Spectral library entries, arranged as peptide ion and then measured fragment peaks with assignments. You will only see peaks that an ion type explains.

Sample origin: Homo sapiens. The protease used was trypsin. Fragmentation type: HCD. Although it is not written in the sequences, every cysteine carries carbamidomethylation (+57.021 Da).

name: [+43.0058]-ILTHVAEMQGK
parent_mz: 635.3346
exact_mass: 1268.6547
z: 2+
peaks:
(101.072 14.9) = imm(Q)
(104.054 14.4) = imm(M)
(110.072 61.5) = imm(H)
(129.103 100.0) = a1
(130.087 27.0) = y1-17
(147.113 34.2) = y1
(157.098 56.4) = b1
(186.124 12.2) = y2-18
(204.135 32.0) = y2
(239.115 16.0) = int. TH
(270.182 24.9) = b2
(315.168 12.1) = y3-17
(332.193 11.6) = y3
(450.225 33.2) = y8^2
(463.235 14.3) = y4
(500.749 26.9) = y9^2
(508.290 13.5) = b4
(557.292 13.8) = y10^2
(663.314 40.6) = y6
(762.383 33.1) = y7
(807.438 13.2) = b7
(899.443 25.5) = y8
(1000.490 21.1) = y9
Estimated probability: 99%

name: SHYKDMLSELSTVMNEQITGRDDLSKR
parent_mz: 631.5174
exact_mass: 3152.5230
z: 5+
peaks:
(173.130 14.4) = int. LS-28
(175.121 41.0) = y1
(189.089 10.3) = int. ST
(201.125 10.3) = int. LS
(217.084 18.5) = int. SE
(225.101 43.2) = b2
(244.095 12.4) = int. NE
(246.093 14.3) = int. MN
(330.169 10.8) = int. LSE
(375.137 10.1) = int. MNE
(388.165 12.8) = b3
(473.762 20.2) = y8^2
(503.335 33.4) = y4
(524.286 96.6) = y9^2
(537.245 10.0) = b9-18^2
(546.250 27.4) = b9^2
(580.830 100.0) = y10^2
(602.793 33.0) = b10^2
(618.364 11.2) = y5
(636.347 21.7) = y11-17^2
(637.299 17.8) = b11-18^2
(644.859 76.8) = y11^2
(687.828 36.2) = b12-18^2
(696.834 11.0) = b12^2
(700.376 13.2) = y12-18^2
(709.380 49.5) = y12^2
(737.363 22.4) = b13-18^2
(746.368 10.0) = b13^2
(757.890 25.6) = y13-17^2
(766.402 94.3) = y13^2
(823.410 29.5) = y14-17^2
(831.923 63.1) = y14^2
(875.417 12.3) = b7
(881.459 11.6) = y15^2
Estimated probability: 99%

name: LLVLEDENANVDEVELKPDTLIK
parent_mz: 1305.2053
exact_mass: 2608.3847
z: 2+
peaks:
(227.177 6.8) = b2
(474.333 30.3) = y4
(686.410 100.0) = y6
(814.510 24.6) = y7
(927.601 21.5) = y8
(997.531 8.6) = b9
(998.543 8.7) = b9+i
(1056.632 10.6) = y9
(1142.595 10.0) = y20^2
(1155.695 10.6) = y10
(1192.121 10.0) = y21^2
(1284.729 11.0) = y11
(1296.699 40.7) = parent-17^2
(1325.641 7.1) = b12
(1399.775 20.3) = y12
(1797.951 10.3) = y16
Estimated probability: 99%

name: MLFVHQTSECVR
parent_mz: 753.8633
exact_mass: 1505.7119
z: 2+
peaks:
(110.072 100.0) = imm(H)
(120.081 33.5) = imm(F)
(175.119 43.0) = y1
(217.137 46.4) = a2
(245.132 72.6) = b2
(266.125 13.0) = int. HQ
(392.201 55.2) = b3
(508.733 87.5) = y8^2
(558.268 18.5) = y9^2
(628.328 12.6) = b5
(631.801 27.7) = y10^2
(650.297 15.9) = y5
(688.345 15.1) = y11^2
(751.341 56.5) = y6
(879.400 77.0) = y7
(1016.459 94.2) = y8
(1115.528 24.9) = y9
(1262.597 20.7) = y10
Estimated probability: 99%